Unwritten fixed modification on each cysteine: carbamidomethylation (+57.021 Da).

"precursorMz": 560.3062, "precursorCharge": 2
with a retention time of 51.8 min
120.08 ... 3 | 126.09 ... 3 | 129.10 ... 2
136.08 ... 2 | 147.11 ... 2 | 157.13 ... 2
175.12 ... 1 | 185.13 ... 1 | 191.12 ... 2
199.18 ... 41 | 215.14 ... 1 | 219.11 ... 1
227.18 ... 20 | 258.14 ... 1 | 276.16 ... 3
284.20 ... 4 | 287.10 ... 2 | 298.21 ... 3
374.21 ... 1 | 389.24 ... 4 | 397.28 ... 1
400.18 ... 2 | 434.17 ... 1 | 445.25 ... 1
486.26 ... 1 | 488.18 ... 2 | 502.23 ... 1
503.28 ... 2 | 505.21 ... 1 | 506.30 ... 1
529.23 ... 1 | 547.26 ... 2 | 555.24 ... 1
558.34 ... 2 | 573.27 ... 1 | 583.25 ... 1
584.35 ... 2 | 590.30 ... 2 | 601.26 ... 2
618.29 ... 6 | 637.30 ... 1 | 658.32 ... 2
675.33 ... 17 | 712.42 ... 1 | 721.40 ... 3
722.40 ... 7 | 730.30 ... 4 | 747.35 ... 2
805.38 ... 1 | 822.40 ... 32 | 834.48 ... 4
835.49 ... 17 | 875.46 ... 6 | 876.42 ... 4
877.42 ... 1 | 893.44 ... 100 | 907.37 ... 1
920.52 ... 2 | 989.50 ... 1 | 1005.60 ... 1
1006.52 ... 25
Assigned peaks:
147.11 → y1
276.16 → y2
389.24 → y3
503.28 → y4
675.33 → y6
822.40 → y7
893.44 → y8
1006.52 → y9
227.18 → b2
298.21 → b3
129.10 → y1-H2O
258.14 → y2-H2O
486.26 → y4-NH3
805.38 → y7-NH3
989.50 → y9-NH3
199.18 → a2
157.13 → int. LA-CO
185.13 → int. LA
191.12 → int. AF-CO
219.11 → int. AF
287.10 → int. DGN
400.18 → int. DGNL
434.17 → int. FDGN
120.08 → Imm-F
Match: ILAFDGNLEK 99%
Elemental formula: C51H82N12O16; Monoisotopic mass: 1118.5972 Da; Explained intensity: 74%; Cleavages seen: 8 of 9; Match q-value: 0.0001; Neutral mass: 1118.598 Da

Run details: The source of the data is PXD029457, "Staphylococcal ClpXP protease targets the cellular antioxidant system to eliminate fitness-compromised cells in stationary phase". Organism of origin: Staphylococcus aureus. Digested with trypsin. The measurements were made on Orbitrap Fusion Lumos.